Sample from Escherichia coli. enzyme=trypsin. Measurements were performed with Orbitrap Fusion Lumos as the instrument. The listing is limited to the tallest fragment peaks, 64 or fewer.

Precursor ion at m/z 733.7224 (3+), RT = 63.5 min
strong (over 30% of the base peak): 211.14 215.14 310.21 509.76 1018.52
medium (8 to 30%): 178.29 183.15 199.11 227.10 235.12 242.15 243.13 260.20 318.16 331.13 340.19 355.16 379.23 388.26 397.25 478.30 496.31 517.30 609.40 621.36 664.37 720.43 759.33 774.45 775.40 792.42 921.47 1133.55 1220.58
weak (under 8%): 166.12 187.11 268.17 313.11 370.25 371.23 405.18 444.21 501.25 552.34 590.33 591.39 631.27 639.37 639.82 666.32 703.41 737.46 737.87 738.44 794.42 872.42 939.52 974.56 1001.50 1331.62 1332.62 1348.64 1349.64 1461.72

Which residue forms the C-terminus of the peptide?
It is lysine (K).

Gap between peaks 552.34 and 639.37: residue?
That is a gap of 87.03, so it matches serine (S) (residue mass 87.03).

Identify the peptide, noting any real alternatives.
LEPIVSVLQSDPEQFEQLK
Probability: 99%
Lower-ranked matches: none

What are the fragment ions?
183.15 is internal PI-CO, 187.11 is internal VS, 199.11 is internal EP-CO, 211.14 is internal PI, 215.14 is a2, 227.10 is internal EP, 242.15 is internal LQ, 243.13 is b2, 260.20 is y2, 310.21 is internal PIV, 313.11 is internal QSD-H2O, 331.13 is internal QSD, 340.19 is b3, 355.16 is internal PEQ, 370.25 is y3-H2O, 371.23 is y3-NH3, 388.26 is y3, 397.25 is internal PIVS, 405.18 is internal EQF, 444.21 is internal LQSD, 496.31 is internal PIVSV, 501.25 is y8-NH3^2+, 509.76 is y8^2+, 517.30 is y4, 552.34 is b5, 609.40 is internal PIVSVL, 621.36 is b6-H2O, 631.27 is internal PEQFE, 639.37 is b6, 664.37 is y5, 720.43 is b7-H2O, 738.44 is b7, 759.33 is internal PEQFEQ, 775.40 is y6-NH3, 792.42 is y6, 921.47 is y7, 1001.50 is y8-NH3, 1018.52 is y8, 1133.55 is y9, 1220.58 is y10, 1331.62 is y11-NH3, 1332.62 is y11-NH3 iso1, 1348.64 is y11, 1349.64 is y11 iso1, 1461.72 is y12